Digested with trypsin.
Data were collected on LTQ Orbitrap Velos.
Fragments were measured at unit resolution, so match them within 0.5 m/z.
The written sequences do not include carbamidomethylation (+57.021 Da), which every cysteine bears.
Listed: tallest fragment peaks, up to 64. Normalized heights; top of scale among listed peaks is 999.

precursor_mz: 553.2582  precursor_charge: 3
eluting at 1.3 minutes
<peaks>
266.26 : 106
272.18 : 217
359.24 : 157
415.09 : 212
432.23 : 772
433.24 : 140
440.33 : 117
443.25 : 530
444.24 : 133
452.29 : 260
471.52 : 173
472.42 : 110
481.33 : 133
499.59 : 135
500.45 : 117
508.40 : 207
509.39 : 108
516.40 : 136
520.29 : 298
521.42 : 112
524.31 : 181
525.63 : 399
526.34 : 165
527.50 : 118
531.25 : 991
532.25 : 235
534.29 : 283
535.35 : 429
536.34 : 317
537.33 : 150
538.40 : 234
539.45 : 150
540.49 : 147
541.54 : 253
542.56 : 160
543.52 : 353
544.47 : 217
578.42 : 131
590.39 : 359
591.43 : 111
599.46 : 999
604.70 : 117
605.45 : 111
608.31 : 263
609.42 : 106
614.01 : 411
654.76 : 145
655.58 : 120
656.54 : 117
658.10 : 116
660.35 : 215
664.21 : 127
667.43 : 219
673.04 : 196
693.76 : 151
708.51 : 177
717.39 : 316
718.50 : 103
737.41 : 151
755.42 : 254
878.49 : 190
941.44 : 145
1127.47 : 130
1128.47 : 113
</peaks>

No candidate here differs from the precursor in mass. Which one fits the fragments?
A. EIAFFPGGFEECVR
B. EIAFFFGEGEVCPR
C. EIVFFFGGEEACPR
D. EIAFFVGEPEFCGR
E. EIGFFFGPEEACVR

The peptide is EIAFFFGEGEVCPR (B).

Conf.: secure
Peak labels: {"266.26": "y4++", "272.18": "y2", "359.24": "y6++", "432.23": "y3", "433.24": "y3 M+1", "443.25": "b4-H2O or y8-H2O++", "452.29": "y8++", "471.52": "b8++", "525.63": "y9++", "531.25": "y4", "532.25": "y4 M+1", "590.39": "b5-H2O or y10-H2O++", "599.46": "y10++", "608.31": "b5", "609.42": "b5 M+1", "614.01": "b11++", "660.35": "y5", "673.04": "y11++", "693.76": "b12++", "708.51": "y12++", "717.39": "y6", "718.50": "y6 M+1", "737.41": "b6-H2O", "755.42": "b6", "941.44": "b8", "1127.47": "b10", "1128.47": "b10 M+1"}